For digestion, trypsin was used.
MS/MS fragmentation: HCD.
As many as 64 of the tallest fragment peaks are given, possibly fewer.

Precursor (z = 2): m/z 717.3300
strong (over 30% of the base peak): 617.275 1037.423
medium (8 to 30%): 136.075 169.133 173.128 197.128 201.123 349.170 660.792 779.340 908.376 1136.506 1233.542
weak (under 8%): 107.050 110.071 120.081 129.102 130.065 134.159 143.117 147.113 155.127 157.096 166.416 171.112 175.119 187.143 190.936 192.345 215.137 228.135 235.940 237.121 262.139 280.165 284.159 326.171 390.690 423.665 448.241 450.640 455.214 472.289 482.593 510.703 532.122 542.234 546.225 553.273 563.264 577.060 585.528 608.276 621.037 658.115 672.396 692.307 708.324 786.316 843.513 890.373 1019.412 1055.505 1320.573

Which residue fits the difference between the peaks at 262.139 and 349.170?
Between the peaks lies a gap of 87.031, matching serine (S), for which the residue mass is 87.032.

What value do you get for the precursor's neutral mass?
Using (m/z − 1.00728) × 2, the mass is 1432.645 Da.

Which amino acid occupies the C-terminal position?
Residue: lysine (K).

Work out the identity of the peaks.
617.275 y_11^2
1037.423 y_9
169.133 internal-PV-28
197.128 internal-PV
201.123 b_2
908.376 y_8
660.792 y_12^2
1233.542 y_11
779.340 y_7
173.128 a_2
349.170 y_3
326.171 internal-PVE
147.113 y_1
129.102 y_1-18
608.276 y_11-18^2
262.139 y_2
448.241 y_4
455.214 internal-PVEE
1019.412 y_9-18
563.264 y_5
708.324 precursor-18^2
280.165 b_3-18
890.373 y_8-18
692.307 y_6
1320.573 y_12
510.703 y_9-17^2
284.159 internal-SPV

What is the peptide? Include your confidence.
ISPVEESEDVSN(deam)K (0.90)

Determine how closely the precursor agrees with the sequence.
We calculate m/z 717.3357, so the error is -8.0 ppm.

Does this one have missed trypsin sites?
No, none.

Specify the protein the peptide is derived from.
Syndecan-4 (SDC4, P31431), residues 116 to 128.

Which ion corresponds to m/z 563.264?
Assignment for m/z 563.264: y_5, i.e. the last 5 residues (DVSNK), charge 1+.